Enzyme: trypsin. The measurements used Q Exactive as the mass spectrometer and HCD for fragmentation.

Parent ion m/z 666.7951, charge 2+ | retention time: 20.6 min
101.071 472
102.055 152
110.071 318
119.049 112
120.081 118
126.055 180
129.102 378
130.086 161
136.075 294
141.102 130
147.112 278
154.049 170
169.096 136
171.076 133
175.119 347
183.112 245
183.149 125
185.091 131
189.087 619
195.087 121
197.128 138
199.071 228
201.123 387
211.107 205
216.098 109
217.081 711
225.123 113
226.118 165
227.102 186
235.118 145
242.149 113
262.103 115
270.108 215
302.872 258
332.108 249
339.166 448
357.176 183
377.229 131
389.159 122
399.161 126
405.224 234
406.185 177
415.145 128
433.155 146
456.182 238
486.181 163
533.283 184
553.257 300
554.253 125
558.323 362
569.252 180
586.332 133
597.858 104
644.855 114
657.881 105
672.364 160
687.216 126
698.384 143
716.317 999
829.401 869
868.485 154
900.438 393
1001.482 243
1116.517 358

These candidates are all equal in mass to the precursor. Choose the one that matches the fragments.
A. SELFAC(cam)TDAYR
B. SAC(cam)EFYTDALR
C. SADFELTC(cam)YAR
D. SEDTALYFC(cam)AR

D fits best. Matched b and y ions: 3 for A, 1 for B, 2 for C and 11 for D.

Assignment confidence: 99%
Marked peaks: 102.055: immonium E; 120.081: immonium F; 136.075: immonium Y; 175.119: y1; 189.087: a2; 199.071: b2-H2O; 217.081: b2; 332.108: b3; 389.159: y3-NH3; 406.185: y3; 415.145: b4-H2O; 433.155: b4; 486.181: b5-H2O; 553.257: y4; 716.317: y5; 829.401: y6; 900.438: y7; 1001.482: y8; 1116.517: y9